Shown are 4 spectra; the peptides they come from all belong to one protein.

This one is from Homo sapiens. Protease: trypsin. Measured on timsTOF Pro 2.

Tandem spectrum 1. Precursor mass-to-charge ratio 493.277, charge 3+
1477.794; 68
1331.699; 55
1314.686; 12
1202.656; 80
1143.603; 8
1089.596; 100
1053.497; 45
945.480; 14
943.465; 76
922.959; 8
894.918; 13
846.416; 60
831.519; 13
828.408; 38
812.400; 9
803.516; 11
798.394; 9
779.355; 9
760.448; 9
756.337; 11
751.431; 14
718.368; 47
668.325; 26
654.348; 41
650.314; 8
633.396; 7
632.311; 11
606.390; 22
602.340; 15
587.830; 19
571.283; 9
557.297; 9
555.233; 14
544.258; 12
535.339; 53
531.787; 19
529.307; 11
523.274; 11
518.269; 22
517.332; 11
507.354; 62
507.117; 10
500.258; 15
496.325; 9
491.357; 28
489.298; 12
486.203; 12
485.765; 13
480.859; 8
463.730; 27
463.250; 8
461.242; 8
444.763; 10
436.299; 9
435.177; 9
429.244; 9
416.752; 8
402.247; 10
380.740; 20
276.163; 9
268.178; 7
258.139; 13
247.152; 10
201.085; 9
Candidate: RLKHPQAEEIEK - 99%
Peak identities: y4 518.269, y6 718.368, y7 846.416, y8 943.465, b4 535.339, b4^2 268.178, b6 760.448, b6^2 380.740, b9 1089.596, b10 1202.656, b11 1331.699, y2-H2O 258.139, y7-H2O 828.408, y8-NH3^2 463.730, b4-H2O 517.332, b11-NH3 1314.686, internal AE 201.085, internal PQAEEI 668.325

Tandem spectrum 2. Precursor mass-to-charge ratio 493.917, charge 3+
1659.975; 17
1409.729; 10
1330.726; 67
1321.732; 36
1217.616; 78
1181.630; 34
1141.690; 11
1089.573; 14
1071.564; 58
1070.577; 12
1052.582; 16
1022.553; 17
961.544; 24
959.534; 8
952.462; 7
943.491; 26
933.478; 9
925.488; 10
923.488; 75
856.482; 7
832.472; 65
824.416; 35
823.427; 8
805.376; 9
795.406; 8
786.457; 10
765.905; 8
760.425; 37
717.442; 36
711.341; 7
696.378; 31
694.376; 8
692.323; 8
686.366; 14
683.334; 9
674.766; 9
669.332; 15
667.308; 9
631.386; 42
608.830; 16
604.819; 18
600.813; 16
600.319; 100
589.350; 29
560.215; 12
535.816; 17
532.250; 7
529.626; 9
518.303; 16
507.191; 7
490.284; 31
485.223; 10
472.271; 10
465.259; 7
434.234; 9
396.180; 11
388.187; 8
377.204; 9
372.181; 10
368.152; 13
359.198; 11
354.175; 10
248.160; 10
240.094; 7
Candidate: AAEDAVYELQSKR - 99%
Peak identities: y4 518.303, y5 631.386, y6 760.425, y7 923.488, y8 1022.553, y10^2 604.819, y11^2 669.332

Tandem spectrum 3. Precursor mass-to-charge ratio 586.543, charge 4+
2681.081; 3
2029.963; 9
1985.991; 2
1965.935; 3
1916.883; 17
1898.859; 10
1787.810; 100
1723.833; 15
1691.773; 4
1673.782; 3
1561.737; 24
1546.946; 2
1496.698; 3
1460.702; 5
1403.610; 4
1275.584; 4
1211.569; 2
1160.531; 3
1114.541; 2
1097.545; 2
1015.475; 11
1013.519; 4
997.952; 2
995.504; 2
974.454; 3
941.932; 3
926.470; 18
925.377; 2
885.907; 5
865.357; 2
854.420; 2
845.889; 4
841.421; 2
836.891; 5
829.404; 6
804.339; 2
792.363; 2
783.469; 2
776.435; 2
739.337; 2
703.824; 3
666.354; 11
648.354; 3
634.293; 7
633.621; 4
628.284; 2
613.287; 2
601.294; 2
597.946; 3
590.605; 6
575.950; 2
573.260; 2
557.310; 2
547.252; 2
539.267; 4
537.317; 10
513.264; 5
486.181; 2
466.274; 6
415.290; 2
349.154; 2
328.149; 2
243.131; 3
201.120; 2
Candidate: ISILEPETGKDM[+15.9949]SPYEAYKR - 99%
Peak identities: y3 466.274, y4 537.317, y5 666.354, y6 829.404, y7 926.470, y8 1013.519, y9 1160.531, y10 1275.584, y12 1460.702, y13 1561.737, y14^2 845.889, y15 1787.810, y16 1916.883, y17 2029.963, y17^2 1015.475, b2 201.120, y5-H2O 648.354, y8-H2O 995.504, y10-CH4SO 1211.569, y14-H2O^2 836.891, y15-CH4SO 1723.833, y15-NH3^2 885.907, y16-H2O 1898.859, internal LE 243.131, internal PET 328.149, internal PETGK 513.264

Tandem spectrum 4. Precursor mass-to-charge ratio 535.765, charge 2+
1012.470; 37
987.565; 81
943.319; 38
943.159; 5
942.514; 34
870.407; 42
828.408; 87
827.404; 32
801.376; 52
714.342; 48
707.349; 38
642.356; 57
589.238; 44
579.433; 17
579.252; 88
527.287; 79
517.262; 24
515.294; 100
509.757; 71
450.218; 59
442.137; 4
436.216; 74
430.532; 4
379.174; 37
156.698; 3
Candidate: LSYKEAM[+15.9949]GR - 99%
Peak identities: y3 379.174, y4 450.218, y5 579.252, y6 707.349, y7 870.407

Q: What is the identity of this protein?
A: Envoplakin (EVPL, Q92817).